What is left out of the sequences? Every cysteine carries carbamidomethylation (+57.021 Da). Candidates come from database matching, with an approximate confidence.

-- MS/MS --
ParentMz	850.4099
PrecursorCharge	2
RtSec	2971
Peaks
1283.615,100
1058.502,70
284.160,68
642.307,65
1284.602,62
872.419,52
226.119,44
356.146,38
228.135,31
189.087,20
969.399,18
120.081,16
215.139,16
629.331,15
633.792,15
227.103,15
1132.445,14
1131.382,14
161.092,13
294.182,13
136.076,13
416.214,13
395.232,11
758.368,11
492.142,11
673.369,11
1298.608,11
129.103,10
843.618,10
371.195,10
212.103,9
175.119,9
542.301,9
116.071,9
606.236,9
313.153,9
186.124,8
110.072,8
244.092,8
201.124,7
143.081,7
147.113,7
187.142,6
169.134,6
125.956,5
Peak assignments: 120.081 [imm. F]; 129.103 [y1-H2O]; 147.113 [y1]; 161.092 [a2]; 189.087 [b2]; 212.103 [NP internal]; 215.139 [TL internal]; 226.119 [PQ internal]; 228.135 [LN internal]; 244.092 [NE internal]; 284.160 [b3-H2O]; 294.182 [y2]; 395.232 [y3]; 416.214 [b4]; 542.301 [y4]; 629.331 [y5]; 633.792 [y10-NH3 2+]; 642.307 [y10 2+]; 758.368 [y6]; 872.419 [y7]; 1058.502 [y8]; 1283.615 [y10]
Proposed sequence: STLNPQWNESFTFK isolated at M+1
Probability: 0.90
Modified residues: none
Molecular formula: C78H111N19O24
Calculated mass: 1697.8049 Da
Protein match: Protein kinase C alpha type (PRKCA, P17252)
Protein positions: 217-230
Protein's organism: Homo sapiens
Precursor neutral mass: 1698.805 Da (M+1 peak)
Residues whose order the peaks leave open: S1-T2, L3-N4, P5-Q6

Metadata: Material from Homo sapiens was analysed. Peptides were produced with trypsin as the protease. Ion dissociation was performed by HCD.